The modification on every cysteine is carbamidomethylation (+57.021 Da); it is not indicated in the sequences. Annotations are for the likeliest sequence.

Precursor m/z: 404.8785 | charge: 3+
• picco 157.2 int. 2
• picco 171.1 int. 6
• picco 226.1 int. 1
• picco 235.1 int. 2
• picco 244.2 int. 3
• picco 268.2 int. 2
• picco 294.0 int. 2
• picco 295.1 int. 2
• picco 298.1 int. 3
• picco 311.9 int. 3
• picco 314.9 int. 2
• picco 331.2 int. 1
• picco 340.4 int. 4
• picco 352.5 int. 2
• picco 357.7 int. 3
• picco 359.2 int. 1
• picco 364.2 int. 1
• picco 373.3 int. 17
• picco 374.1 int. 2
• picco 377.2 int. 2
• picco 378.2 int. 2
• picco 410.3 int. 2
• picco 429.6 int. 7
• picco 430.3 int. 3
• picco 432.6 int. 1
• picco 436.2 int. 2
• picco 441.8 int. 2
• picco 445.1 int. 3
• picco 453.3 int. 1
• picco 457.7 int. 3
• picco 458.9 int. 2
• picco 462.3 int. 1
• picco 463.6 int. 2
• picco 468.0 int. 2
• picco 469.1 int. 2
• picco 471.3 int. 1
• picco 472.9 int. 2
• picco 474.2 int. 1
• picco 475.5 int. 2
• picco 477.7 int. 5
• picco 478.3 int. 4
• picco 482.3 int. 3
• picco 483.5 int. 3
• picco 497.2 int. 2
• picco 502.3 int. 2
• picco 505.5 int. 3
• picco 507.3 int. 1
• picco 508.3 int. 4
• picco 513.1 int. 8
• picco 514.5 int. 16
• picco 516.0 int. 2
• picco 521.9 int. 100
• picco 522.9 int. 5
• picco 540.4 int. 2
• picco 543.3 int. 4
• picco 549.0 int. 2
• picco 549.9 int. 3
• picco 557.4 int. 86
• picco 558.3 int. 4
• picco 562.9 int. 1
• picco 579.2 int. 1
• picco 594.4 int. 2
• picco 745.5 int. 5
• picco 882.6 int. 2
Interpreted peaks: 521.9: y9++, 557.4: y10++, 373.3: y7++, 513.1: y9-H2O++ or y9-NH3++, 171.1: b2, 745.5: y7, 311.9: b6++, 244.2: y2, 441.8: y8++, 882.6: y8
Peptide call: VACHPGYALPK
ID confidence: very strong, 99%
Theoretical neutral mass: 1211.6121 Da
Error: +1.3 ppm
Backbone bonds with an ion: 6 of 10
Protein: Complement factor H (CFH, P08603)
Protein positions: 414-424
Protein's organism: Homo sapiens
Neutral mass: 1211.614 Da
Termini: one end was not made by the enzyme

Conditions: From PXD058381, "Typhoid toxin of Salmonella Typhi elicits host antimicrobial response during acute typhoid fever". The specimen is from Homo sapiens. Sample details: material: blood plasma, immunodepleted of 14 abundant proteins. Protein cleavage by trypsin. These are CID spectra acquired on LTQ Orbitrap Elite. Expect fragment mass errors of up to 0.5 m/z.